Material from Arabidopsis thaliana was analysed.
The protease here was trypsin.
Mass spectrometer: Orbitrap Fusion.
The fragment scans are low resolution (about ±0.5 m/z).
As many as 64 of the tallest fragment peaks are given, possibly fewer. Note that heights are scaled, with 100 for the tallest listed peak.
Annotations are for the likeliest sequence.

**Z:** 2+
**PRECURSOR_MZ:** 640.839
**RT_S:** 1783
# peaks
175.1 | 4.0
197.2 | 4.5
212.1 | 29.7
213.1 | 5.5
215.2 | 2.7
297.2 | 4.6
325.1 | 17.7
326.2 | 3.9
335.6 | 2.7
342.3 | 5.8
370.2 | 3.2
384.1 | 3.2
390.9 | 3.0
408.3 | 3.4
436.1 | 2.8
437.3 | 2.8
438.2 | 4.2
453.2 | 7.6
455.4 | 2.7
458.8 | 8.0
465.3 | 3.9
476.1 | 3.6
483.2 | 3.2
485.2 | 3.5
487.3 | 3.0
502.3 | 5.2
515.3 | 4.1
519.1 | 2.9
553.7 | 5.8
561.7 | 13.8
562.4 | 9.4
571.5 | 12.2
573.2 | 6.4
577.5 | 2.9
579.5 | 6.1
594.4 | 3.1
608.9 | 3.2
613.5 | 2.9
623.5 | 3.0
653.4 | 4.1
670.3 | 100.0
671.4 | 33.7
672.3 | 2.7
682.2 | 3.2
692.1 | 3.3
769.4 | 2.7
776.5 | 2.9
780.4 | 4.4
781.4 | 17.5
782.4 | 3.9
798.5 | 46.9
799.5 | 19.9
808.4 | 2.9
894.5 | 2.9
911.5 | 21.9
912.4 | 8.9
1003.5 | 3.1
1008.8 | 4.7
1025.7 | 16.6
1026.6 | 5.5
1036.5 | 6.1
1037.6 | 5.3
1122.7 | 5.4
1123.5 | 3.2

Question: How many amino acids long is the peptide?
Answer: 12 residues long.

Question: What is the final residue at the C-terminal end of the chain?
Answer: Arginine [R].

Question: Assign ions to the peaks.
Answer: 175.1 y1, 502.3 y4, 573.2 y5, 670.3 y6, 798.5 y7, 911.5 y8, 1025.7 y9, 1122.7 y10, 561.7 y10(2+), 483.2 b5, 653.4 y6-17, 780.4 y7-18, 781.4 y7-17, 894.5 y8-17, 465.3 b5-18, 594.4 b6-17, 671.4 y6 13C, 782.4 y7-17 13C, 799.5 y7 13C, 912.4 y8 13C, 1026.6 y9 13C, 1123.5 y10 13C

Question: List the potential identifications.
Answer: {"ASPNIQPANVNR": "99%"}

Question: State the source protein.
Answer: Kinesin-like protein KIN-14A (KIN14A, Q9LX99), residues 673 to 684 (other genes whose proteins hold it: 1).